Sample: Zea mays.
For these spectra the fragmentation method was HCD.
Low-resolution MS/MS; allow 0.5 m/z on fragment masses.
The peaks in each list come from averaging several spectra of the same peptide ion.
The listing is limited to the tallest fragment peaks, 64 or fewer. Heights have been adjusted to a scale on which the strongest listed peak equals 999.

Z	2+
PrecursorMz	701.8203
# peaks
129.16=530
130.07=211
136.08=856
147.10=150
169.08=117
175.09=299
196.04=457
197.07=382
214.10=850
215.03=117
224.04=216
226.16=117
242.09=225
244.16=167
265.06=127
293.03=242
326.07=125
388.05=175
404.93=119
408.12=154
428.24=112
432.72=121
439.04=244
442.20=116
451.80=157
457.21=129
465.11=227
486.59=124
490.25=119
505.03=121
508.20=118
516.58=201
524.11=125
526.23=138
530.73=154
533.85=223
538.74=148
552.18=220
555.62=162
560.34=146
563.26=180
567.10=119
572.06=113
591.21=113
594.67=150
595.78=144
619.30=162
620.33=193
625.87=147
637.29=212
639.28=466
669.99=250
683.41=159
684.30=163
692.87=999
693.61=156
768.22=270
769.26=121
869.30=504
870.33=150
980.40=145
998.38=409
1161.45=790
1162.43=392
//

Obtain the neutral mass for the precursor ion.
The calculation (m/z − 1.00728) × 2 returns 1401.626 Da.

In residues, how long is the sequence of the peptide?
13 residues in total.

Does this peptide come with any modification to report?
No, none.

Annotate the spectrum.
147.10: y1
408.12: y4
465.11: y5
552.18: y6
639.28: y7
768.22: y8
869.30: y9
998.38: y10
1161.45: y11
242.09: b2
129.16: y1-H2O
224.04: b2-H2O
388.05: b3-NH3
214.10: a2
692.87: precursor-H2O 2+
136.08: imm(Y)
769.26: y8 isotope
870.33: y9 isotope
1162.43: y11 isotope

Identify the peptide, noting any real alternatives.
QIYETESSGSSSK
Estimated confidence: high, 99%